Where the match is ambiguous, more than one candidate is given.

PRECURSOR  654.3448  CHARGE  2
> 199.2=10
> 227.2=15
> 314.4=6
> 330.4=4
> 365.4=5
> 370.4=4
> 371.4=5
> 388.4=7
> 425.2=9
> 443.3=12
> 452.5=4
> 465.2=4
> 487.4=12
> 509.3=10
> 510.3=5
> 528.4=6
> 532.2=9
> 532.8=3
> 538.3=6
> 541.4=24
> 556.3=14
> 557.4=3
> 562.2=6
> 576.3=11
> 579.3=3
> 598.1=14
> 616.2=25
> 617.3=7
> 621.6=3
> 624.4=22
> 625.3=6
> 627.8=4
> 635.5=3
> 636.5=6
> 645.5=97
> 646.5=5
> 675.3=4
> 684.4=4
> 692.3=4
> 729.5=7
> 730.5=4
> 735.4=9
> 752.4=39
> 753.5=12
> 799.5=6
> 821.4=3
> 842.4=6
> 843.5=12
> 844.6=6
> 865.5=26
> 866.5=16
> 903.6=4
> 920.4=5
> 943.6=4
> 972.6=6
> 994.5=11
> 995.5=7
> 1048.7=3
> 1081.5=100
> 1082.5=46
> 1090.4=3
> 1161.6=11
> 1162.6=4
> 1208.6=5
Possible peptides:
1. ILSEIQDGSFAK: 99%
Mods: none; Calculated monoisotopic mass: 1306.6769 Da; Matched intensity: 73%; Cleavages seen: 9 of 11; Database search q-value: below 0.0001; Order not shown by the fragments: G8-S9, F10-A11
Annotated peaks:
  199.2 a2
  227.2 b2
  314.4 b3
  365.4 y3
  425.2 b4-H2O
  443.3 b4
  509.3 y5
  528.4 a5
  538.3 b5-H2O
  541.4 y10++
  556.3 b5
  557.4 b5 isotope
  598.1 y11++
  624.4 y6
  625.3 y6 isotope
  645.5 p-H2O++
  684.4 b6
  735.4 y7-NH3
  752.4 y7
  753.5 y7 isotope
  799.5 b7
  865.5 y8
  866.5 y8 isotope
  943.6 b9
  994.5 y9
  995.5 y9 isotope
  1081.5 y10
  1082.5 y10 isotope
  1161.6 b11
  1162.6 b11 isotope

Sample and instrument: Species in the dataset: Bathymodiolus thermophilus and Bathymodiolus azoricus. Sample conditions: material: gill tissue. The protein sample was treated with trypsin for digestion. Expect fragment mass errors of up to 0.5 m/z.